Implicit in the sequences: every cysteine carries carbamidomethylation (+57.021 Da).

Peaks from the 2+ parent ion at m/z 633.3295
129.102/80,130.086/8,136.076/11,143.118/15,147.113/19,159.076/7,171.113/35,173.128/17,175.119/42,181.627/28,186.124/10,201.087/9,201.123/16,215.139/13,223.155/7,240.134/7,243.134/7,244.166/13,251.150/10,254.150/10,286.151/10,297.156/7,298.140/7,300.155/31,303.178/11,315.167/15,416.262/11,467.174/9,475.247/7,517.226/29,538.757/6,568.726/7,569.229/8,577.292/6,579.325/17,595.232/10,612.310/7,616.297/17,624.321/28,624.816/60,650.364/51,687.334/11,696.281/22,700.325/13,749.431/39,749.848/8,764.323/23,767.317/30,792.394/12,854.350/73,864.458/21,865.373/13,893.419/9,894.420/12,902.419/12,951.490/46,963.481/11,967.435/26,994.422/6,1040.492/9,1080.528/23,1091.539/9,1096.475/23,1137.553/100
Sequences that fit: {"KGESDVAYIQR": "99%"}
Elemental formula: C54H88N16O19
Explained intensity: 46%
Backbone bonds with an ion: 10 of 10
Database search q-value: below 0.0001
Precursor neutral mass: 1264.644 Da
Residues the ladder does not order: none
What each peak is:
* 175.119 = y1
* 303.178 = y2
* 416.262 = y3
* 579.325 = y4
* 650.364 = y5
* 749.431 = y6
* 864.458 = y7
* 951.490 = y8
* 1080.528 = y9
* 1137.553 = y10
* 186.124 = b2
* 315.167 = b3
* 517.226 = b5
* 616.297 = b6
* 687.334 = b7
* 963.481 = b9
* 1091.539 = b10
* 286.151 = y2-NH3
* 297.156 = b3-H2O
* 298.140 = b3-NH3
* 624.321 = p-H2O²⁺
* 624.816 = p-NH3²⁺
* 136.076 = Y immonium
Another precursor seems to contribute: VAELSATQCCK (2+, m/z 633.80): y1 147.113, b2 171.113, b3 300.155, y3 467.174, y4 595.232, y5 696.281, y6 767.317, y7 854.350, y8 967.435, y9 1096.475

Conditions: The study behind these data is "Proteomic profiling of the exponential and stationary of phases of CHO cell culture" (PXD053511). The sample was obtained from Cricetulus griseus. Experimental condition: strain: CHO-K1GS (non-antibody producing); material: cell pellet; medium: CD FortiCHO with 4 mM L-glutamine; treatment: cycloheximide before harvest; dose: 100 µg/ml for 5 min; time: 96 h (exponential phase). Protease used: trypsin. Mass spectrometer: Orbitrap Eclipse. Fragmentation method: HCD.